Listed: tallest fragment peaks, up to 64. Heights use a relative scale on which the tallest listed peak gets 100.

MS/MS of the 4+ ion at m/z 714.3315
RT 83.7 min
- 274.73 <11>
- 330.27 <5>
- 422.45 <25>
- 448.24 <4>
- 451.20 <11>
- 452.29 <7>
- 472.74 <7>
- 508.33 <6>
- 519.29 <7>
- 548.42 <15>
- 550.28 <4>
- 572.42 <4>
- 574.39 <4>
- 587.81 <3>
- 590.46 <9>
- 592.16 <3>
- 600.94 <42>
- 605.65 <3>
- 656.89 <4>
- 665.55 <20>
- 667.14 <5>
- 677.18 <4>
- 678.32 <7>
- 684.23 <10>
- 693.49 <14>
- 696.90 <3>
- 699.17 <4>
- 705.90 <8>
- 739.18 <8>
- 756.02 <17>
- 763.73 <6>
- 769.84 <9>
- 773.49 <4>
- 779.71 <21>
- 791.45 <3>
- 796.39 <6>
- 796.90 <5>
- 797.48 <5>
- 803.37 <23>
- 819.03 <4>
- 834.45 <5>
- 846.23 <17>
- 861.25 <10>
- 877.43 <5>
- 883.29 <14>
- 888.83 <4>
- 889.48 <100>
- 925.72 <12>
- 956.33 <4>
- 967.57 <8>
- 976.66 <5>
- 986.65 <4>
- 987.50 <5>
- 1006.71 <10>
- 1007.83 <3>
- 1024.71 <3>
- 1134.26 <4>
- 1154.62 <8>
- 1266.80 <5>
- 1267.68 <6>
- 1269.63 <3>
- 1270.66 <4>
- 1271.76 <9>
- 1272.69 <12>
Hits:
#1 [+42.0106]-M[+15.9949]EEAASQSLEEDFEGQATHTGPK[+304.2071] 99%
Modifications: acetylation on the N-terminus, oxidation on M1 and a TMTpro tag on K23
Molecular formula: C113[13C]7H185N29[15N]2O47S
Calculated monoisotopic mass: 2853.2935 Da
Mass error: +1.2 ppm
Intensity explained: 64%
Species: Mus musculus
Residues whose order the peaks leave open: S8-L9, G15-Q16, A17-T18, H19-G21
Peak assignments: {"274.73": "y2++", "422.45": "y5++", "448.24": "b3", "451.20": "y1", "508.33": "y7++", "519.29": "b4", "548.42": "y2", "590.46": "b5", "600.94": "y9++", "665.55": "y10++", "677.18": "b6", "684.23": "y16+++", "739.18": "y11++", "756.02": "y18+++", "779.71": "y19+++", "796.39": "y12++", "803.37": "y20+++", "846.23": "y21+++", "861.25": "y13++", "889.48": "y22+++", "925.72": "y14++", "987.50": "b9-H2O", "1006.71": "b18++"}

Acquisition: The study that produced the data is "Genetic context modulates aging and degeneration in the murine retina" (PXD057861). Sample from Mus musculus. Recorded for this sample: material: retina; mixed conditions: nine mouse strains at 4, 12 and 18 months, both sexes, plus pooled carrier channel. The sample was digested using trypsin. MS2 spectra: CID, acquired on Orbitrap Eclipse. MS2 resolution: low (0.5 m/z tolerance).